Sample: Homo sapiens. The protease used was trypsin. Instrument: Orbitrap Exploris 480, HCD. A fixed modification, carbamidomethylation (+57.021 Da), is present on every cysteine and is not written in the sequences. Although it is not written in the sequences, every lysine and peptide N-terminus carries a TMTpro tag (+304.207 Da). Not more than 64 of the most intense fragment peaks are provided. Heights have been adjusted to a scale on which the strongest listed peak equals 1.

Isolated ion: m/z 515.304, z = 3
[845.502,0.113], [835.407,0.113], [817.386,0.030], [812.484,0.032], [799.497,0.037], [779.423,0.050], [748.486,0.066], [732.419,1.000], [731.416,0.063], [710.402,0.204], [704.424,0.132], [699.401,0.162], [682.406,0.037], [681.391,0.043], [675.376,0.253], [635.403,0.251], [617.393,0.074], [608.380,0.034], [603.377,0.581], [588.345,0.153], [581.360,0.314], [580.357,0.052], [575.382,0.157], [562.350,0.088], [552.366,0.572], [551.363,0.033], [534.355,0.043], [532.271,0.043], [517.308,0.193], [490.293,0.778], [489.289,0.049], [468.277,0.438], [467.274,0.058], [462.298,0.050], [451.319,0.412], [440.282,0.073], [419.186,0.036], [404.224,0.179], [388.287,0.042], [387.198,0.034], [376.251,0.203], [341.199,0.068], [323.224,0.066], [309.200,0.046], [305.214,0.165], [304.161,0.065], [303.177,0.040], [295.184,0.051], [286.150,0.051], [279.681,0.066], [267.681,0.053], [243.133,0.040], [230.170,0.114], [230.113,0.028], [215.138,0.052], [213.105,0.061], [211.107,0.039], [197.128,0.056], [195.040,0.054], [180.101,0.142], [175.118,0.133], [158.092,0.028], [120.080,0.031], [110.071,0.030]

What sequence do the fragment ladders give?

Precursor m/z 515.304 at 3+ works out to 1542.890 Da neutral mass.

y ions in order from the C-terminus, measured from water plus a proton (19.018):
y1 451.319: +432.301 = K(+304.21)
y2 552.366: +101.047 = T
y3 699.401: +147.035 = M(+15.99)
y4 812.484: +113.083 = L/I
Mass difference, last y ion to MH+: 731.41 = an unread stretch

b series from the N-terminal end, starting value H+ (1.007):
b1 376.251: +375.244 = A with the terminal +304.21
b2 490.293: +114.042 = N
b3 603.377: +113.084 = L/I
b4 732.419: +129.042 = E
b5 845.502: +113.083 = L/I
Beyond the last b ion, up to the whole peptide (MH+, less water): 680.38 = an unread stretch

Peptide match ANLEIM(+15.99)TK; calc. mass 1542.894 Da. The mass differences alone cannot distinguish L from I.

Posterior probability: 0.99
Identified fragments: 451.319: y1 | 552.366: y2 | 699.401: y3 | 812.484: y4 | 376.251: b1 | 490.293: b2 | 603.377: b3 | 732.419: b4 | 845.502: b5 | 534.355: y2-H2O | 267.681: y2-H2O(2+) | 635.403: y3-CH4SO | 681.391: y3-H2O | 341.199: y3-H2O(2+) | 748.486: y4-CH4SO | 462.298: a2 | 575.382: a3 | 704.424: a4 | 215.138: int LE-CO | 243.133: int LE | 305.214: cleaved tag